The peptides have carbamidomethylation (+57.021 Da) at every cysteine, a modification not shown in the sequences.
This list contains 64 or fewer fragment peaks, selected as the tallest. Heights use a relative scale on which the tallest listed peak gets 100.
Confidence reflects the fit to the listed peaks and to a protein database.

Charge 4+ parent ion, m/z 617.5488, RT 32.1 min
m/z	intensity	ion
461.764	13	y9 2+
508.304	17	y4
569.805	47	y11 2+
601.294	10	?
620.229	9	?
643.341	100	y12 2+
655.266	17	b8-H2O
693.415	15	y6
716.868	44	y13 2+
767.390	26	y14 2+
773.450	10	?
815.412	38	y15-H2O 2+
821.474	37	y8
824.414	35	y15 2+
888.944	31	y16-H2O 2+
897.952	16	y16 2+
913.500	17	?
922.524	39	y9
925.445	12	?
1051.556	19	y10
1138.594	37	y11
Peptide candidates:
1. TVGGGDDAFNTFFSETGAGKHVPR 90%
Mass error: +3.9 ppm; Matched intensity: 90%; Cleavages seen: 11 of 23; Precursor neutral mass: 2466.166 Da

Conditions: Sampled organism(s): Arabidopsis thaliana. Experimental condition: material: rosette leaf, StrepTactin affinity eluate. Digestion protease: trypsin. Data acquired on Q Exactive.